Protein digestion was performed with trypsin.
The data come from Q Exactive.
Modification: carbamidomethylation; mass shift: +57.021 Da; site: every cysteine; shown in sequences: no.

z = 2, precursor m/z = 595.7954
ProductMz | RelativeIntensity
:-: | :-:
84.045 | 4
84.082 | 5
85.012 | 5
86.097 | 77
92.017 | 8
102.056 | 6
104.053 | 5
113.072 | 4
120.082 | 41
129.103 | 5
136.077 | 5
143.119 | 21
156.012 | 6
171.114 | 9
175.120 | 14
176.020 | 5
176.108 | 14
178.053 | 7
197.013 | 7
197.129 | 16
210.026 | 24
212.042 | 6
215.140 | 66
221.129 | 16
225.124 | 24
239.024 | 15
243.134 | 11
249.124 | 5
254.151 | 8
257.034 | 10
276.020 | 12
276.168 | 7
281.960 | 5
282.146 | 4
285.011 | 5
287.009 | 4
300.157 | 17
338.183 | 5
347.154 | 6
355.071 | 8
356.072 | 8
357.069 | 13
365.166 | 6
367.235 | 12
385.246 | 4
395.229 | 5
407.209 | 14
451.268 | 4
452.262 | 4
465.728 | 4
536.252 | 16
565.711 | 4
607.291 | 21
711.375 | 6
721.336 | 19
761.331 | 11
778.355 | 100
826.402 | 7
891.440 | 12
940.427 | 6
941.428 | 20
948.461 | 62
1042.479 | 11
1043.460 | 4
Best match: ELGLGNAEMTR (confidence 0.99)
Formula: C48H83N15O18S
Monoisotopic mass: 1189.5761 Da
Precursor mass error: +0.1 ppm
Bond coverage: 9 of 10
Ions assigned:
- 84.045: E-H2O immonium
- 86.097: L/I immonium
- 102.056: a_1
- 104.053: M immonium
- 143.119: internal LG-CO
- 171.114: internal LG
- 175.120: y_1
- 215.140: a_2
- 225.124: b_2-H2O
- 243.134: b_2
- 276.168: y_2
- 282.146: b_3-H2O
- 300.157: b_3
- 395.229: b_4-H2O
- 407.209: y_3
- 465.728: y_9-H2O^2
- 536.252: y_4
- 607.291: y_5
- 721.336: y_6
- 761.331: y_7-NH3
- 778.355: y_7
- 891.440: y_8
- 948.461: y_9